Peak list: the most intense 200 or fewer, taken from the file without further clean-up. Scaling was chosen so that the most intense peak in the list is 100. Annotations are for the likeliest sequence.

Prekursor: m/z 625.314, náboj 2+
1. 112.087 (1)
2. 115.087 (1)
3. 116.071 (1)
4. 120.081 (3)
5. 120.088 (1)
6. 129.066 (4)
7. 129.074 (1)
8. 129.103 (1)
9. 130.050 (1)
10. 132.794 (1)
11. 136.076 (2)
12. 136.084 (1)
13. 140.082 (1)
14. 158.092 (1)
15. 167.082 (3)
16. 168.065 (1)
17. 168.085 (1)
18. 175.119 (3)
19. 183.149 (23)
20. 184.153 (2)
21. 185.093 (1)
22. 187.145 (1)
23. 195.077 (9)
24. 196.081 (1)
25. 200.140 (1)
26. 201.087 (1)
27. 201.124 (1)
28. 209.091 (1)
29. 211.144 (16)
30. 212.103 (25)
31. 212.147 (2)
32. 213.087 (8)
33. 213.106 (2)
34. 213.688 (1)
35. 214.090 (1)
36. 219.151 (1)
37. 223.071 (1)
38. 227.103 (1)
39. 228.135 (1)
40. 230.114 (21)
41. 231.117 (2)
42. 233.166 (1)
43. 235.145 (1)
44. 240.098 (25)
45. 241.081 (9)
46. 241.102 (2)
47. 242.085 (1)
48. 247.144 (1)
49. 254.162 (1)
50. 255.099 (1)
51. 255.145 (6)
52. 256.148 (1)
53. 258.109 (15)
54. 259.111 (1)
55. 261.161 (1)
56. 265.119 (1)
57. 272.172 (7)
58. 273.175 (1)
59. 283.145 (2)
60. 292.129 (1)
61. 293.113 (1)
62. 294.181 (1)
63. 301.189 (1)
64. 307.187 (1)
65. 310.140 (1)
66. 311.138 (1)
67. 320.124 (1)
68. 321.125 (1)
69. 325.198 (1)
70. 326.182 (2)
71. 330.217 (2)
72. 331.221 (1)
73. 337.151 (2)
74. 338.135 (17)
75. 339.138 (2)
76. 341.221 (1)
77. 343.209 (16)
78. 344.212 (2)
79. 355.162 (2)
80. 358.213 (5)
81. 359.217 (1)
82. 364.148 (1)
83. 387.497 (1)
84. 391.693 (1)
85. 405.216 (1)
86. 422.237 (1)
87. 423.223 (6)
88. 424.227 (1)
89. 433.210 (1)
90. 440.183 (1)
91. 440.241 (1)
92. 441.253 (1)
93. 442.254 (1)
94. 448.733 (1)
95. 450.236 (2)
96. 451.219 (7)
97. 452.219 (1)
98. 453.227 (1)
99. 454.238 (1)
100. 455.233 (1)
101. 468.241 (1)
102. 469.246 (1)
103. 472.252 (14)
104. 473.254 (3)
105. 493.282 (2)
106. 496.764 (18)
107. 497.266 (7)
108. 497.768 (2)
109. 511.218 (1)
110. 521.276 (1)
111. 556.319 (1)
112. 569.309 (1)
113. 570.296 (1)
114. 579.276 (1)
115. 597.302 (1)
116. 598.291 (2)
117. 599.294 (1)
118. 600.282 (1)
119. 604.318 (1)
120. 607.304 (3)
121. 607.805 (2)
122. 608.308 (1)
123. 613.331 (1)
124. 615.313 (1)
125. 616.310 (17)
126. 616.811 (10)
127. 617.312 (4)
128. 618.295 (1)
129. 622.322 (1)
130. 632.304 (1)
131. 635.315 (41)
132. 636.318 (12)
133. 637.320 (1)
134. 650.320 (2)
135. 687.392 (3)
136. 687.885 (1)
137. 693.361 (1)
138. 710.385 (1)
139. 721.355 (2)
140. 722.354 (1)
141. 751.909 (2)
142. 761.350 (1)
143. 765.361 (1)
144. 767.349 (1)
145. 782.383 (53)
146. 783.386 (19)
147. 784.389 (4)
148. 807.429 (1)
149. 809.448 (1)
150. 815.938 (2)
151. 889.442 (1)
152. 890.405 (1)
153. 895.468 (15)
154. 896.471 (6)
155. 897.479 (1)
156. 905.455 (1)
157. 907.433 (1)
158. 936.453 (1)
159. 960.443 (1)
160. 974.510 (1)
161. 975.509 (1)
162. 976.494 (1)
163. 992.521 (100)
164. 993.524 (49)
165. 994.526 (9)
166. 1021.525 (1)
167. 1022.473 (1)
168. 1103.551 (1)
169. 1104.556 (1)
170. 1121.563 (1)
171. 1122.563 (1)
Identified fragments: 175.119 is y(1) +R, 272.172 is y(2) +P, 343.209 is y(3) +A, 472.252 is y(4) +E, 635.315 is y(5) +Y, 782.383 is y(6) +F, 391.693 is y(6) 2+, 895.468 is y(7) +L, 992.521 is y(8) +P, 496.764 is y(8) 2+, 1121.563 is y(9) +E, 258.109 is b(2) +QE, 355.162 is b(3) +P, 468.241 is b(4) +L, 615.313 is b(5) +F, 158.092 is y(1)-NH3, 254.162 is y(2)-H2O, 255.145 is y(2)-NH3, 325.198 is y(3)-H2O, 326.182 is y(3)-NH3, 454.238 is y(4)-H2O, 618.295 is y(5)-NH3, 765.361 is y(6)-NH3, 974.510 is y(8)-H2O, 1103.551 is y(9)-H2O, 240.098 is b(2)-H2O, 241.081 is b(2)-NH3, 337.151 is b(3)-H2O, 338.135 is b(3)-NH3, 450.236 is b(4)-H2O, 451.219 is b(4)-NH3, 597.302 is b(5)-H2O, 598.291 is b(5)-NH3, 761.350 is b(6)-NH3, 960.443 is b(8)-H2O, 230.114 is a(2), 616.310 is precursor-H2O 2+, 183.149 is internal-PL-CO, 201.087 is internal-EA, 209.091 is internal-EP-H2O, 211.144 is internal-PL, 227.103 is internal-EP, 233.166 is internal-LF-CO, 261.161 is internal-LF, 265.119 is internal-YE-CO, 283.145 is internal-FY-CO, 293.113 is internal-YE, 311.138 is internal-FY, 358.213 is internal-PLF, 364.148 is internal-YEA, 424.227 is internal-LFY, 440.183 is internal-FYE, 511.218 is internal-FYEA, 521.276 is internal-PLFY, 650.320 is internal-PLFYE, 721.355 is internal-PLFYEA, 112.087 is imm R-NH3, 120.081 is imm F, 136.076 is imm Y, 184.153 is internal-PL-CO 13C, 212.147 is internal-PL 13C, 231.117 is a(2) 13C, 241.102 is b(2)-H2O 13C, 242.085 is b(2)-NH3 13C, 256.148 is y(2)-NH3 13C, 259.111 is b(2) 13C, 273.175 is y(2) 13C, 339.138 is b(3)-NH3 13C, 344.212 is y(3) 13C, 359.217 is internal-PLF 13C, 452.219 is b(4)-NH3 13C, 453.227 is b(4)-NH3 13C2, 473.254 is y(4) 13C, 497.266 is y(8) 2+ 13C, 497.768 is y(8) 2+ 13C2, 599.294 is b(5)-NH3 13C, 616.811 is precursor-H2O 2+ 13C, 617.312 is precursor-H2O 2+ 13C2, 636.318 is y(5) 13C, 637.320 is y(5) 13C2, 722.354 is internal-PLFYEA 13C, 783.386 is y(6) 13C, 784.389 is y(6) 13C2, 896.471 is y(7) 13C, 897.479 is y(7) 13C2, 993.524 is y(8) 13C, 994.526 is y(8) 13C2, 1104.556 is y(9)-H2O 13C, 1122.563 is y(9) 13C
Best candidate: QEPLFYEAPR
Estimated probability: 99%
Other possibilities: none close
Intensity explained: 86% | Bond coverage: 9 of 9 | Source protein: Procathepsin L (CTSL, P07711) | Residues the ladder does not order: none

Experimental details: The analysed material came from Homo sapiens. Spectra were acquired by HCD fragmentation.